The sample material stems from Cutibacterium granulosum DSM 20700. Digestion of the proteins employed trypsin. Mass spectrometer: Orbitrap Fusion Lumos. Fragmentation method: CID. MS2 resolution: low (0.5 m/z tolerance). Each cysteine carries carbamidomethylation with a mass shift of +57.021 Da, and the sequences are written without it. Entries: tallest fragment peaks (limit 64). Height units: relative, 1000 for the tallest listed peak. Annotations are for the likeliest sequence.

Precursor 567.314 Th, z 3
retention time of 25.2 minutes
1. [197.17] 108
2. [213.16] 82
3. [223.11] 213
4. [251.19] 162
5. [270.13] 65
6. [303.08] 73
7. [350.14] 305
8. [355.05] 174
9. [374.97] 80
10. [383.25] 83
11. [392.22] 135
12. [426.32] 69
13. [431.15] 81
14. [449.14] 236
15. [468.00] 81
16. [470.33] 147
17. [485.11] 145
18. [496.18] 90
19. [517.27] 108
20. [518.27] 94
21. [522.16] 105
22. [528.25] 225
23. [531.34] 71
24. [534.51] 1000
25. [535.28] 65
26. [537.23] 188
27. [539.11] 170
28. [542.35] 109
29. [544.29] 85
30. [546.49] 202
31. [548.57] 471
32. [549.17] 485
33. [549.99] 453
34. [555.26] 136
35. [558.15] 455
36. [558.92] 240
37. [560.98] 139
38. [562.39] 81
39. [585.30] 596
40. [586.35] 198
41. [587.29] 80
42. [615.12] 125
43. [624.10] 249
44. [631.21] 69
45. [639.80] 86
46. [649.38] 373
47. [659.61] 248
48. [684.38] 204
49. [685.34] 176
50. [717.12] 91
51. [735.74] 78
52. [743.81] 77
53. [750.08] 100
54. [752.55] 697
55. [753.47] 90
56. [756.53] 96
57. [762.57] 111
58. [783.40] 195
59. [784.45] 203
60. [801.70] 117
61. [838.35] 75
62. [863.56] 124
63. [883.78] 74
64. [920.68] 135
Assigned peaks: 562.39 = y5, 649.38 = y6, 762.57 = y7, 863.56 = y8, 468.00 = y9++, 624.10 = y13++, 659.61 = y14++, 717.12 = y15++, 752.55 = y16++, 534.51 = y17+++, 197.17 = b2, 383.25 = b4, 426.32 = a5
Peptide: VPADAPAGSATISTSVKK
Match confidence: very high, 99%
Mods: none | Calculated monoisotopic mass: 1698.9152 Da | Backbone bonds with an ion: 10 of 17 | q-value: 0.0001 | Measured neutral mass: 1698.920 Da